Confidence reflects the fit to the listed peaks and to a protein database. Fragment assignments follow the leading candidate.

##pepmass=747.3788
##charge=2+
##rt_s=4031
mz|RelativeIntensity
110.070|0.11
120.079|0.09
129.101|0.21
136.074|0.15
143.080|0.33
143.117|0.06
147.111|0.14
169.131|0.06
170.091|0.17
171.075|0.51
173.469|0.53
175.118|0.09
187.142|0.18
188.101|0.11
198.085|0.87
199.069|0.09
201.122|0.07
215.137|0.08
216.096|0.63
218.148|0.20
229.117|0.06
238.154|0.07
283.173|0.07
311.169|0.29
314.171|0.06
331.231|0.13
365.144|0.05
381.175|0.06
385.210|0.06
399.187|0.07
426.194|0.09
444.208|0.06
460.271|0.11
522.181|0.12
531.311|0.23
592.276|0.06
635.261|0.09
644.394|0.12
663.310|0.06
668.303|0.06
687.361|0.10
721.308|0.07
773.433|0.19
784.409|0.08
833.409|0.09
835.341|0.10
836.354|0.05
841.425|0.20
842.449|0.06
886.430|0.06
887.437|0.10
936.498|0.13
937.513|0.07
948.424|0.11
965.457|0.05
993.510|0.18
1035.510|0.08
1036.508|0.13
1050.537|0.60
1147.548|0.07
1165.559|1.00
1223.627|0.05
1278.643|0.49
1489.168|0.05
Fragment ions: 1165.559: y11 | 198.085: b2-18 | 216.096: b2 | 1050.537: y10 | 1278.643: y12 | 311.169: b3-18 | 531.311: y5 | 129.101: y1-18 | 218.148: y2 | 773.433: y7 | 993.510: y9 | 187.142: int. TI-28 | 136.074: immonium Y | 147.111: y1 | 331.231: y3 | 936.498: y8 | 644.394: y6 | 460.271: y4 | 188.101: a2 | 426.194: b4-18 | 215.137: int. TI | 201.122: y2-17 | 1147.548: y11-18 | 721.308: b7 | 444.208: b4 | 229.117: int. ID
Interpretation: [Carbamidomethyl]-GTIDGGYEIAEIAK (0.65)
Measured neutral mass: 1492.743 Da

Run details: The biological material was derived from Labeo rohita. Conditions of this sample: material: intestine tissue; treatment: vehicle (PBS injection); time: 48 hours post infection. The proteins underwent trypsin digestion. Setup: Orbitrap Fusion, HCD.